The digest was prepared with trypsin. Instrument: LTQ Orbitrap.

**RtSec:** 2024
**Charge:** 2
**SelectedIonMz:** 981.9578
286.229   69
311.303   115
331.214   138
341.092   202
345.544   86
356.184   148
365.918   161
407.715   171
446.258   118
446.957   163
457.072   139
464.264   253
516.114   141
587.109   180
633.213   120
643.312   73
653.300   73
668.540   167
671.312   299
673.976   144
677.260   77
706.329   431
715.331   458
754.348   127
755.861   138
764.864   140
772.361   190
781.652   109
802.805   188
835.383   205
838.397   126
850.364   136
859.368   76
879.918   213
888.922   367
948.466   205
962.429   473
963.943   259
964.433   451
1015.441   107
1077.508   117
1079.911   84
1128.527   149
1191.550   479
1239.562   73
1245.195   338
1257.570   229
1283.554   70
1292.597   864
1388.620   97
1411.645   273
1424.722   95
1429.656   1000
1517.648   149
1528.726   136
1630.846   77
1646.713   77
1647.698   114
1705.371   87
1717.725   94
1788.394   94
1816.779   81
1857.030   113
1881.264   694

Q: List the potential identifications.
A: GETFVHTNELQ[+0.9840]MEEAVK
Probability correct: 99%

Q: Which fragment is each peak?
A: 446.258 -> y4; 643.312 -> a6; 653.300 -> b6-H2O; 671.312 -> b6; 706.329 -> y12-H2O²⁺; 715.331 -> y12²⁺; 754.348 -> b7-H2O; 755.861 -> y13-H2O²⁺; 764.864 -> y13²⁺; 772.361 -> b7; 835.383 -> y7; 838.397 -> y14²⁺; 850.364 -> b15-H2O²⁺; 859.368 -> b15²⁺; 879.918 -> y15-H2O²⁺; 888.922 -> y15²⁺; 948.466 -> y8; 1015.441 -> b9; 1077.508 -> y9; 1128.527 -> b10; 1191.550 -> y10; 1239.562 -> b11-H2O; 1257.570 -> b11; 1292.597 -> y11; 1388.620 -> b12; 1411.645 -> y12-H2O; 1429.656 -> y12; 1517.648 -> b13; 1528.726 -> y13; 1717.725 -> b15

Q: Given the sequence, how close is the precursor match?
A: m/z (calc) = 981.9593; error = -1.5 ppm.

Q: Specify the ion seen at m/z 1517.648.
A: m/z 1517.648 is due to b13, that is, the first 13 residues (GETFVHTNELQME), charge 1+.